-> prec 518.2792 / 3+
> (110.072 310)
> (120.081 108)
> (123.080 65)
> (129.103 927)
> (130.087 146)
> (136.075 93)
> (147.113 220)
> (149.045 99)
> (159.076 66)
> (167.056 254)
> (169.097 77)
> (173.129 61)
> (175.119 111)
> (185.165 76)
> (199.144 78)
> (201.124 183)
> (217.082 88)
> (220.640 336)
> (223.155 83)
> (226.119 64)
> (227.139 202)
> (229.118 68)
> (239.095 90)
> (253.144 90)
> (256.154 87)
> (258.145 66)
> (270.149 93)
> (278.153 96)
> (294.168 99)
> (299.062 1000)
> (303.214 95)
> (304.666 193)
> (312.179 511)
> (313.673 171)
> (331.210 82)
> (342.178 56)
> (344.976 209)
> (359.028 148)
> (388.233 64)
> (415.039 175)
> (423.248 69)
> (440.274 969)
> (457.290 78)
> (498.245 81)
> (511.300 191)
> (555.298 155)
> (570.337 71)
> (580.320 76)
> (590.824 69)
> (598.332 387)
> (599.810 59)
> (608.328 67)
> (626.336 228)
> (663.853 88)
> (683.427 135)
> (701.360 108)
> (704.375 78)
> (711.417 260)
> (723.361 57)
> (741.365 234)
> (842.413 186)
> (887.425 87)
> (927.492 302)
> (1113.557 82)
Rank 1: [+27.9949]-VVQRSLTDADHRK - 0.90
PTMs: formylation on the N-terminus
Formula: C64H109N23O22
Intensity explained: 61%
Backbone bonds with an ion: 10 of 12
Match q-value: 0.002
Neutral mass: 1551.816 Da
Labelled peaks: 110.07 = H immonium, 129.10 = y_1-H2O, 130.09 = y_1-NH3, 147.11 = y_1, 173.13 = int SL-CO, 199.14 = a_2, 201.12 = int SL, 217.08 = int TD, 220.64 = y_3 2+, 227.14 = b_2, 256.15 = b_4 2+, 278.15 = y_4 2+, 294.17 = int HR, 303.21 = y_2, 304.67 = y_5-H2O 2+, 313.67 = y_5 2+, 423.25 = y_3-NH3, 440.27 = y_3, 511.30 = b_4, 555.30 = y_4, 570.34 = a_5, 580.32 = b_5-H2O, 598.33 = b_5, 608.33 = y_5-H2O, 626.34 = y_5, 663.85 = y_11 2+, 704.38 = y_12-H2O 2+, 711.42 = b_6, 723.36 = y_6-H2O, 741.37 = y_6, 842.41 = y_7, 927.49 = b_8, 1113.56 = b_10

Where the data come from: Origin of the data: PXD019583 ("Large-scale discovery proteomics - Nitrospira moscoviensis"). Material from Nitrospira moscoviensis was analysed. Recorded for this sample: strain: M-1; genome: NZ_CP011801.1; material: cells; medium: NOB mineral salts medium with nitrite; setting: membrane bioreactor, steady state; extract: membrane protein fraction (DDM solubilised). The enzyme used for digestion was trypsin. Instrument | Q Exactive.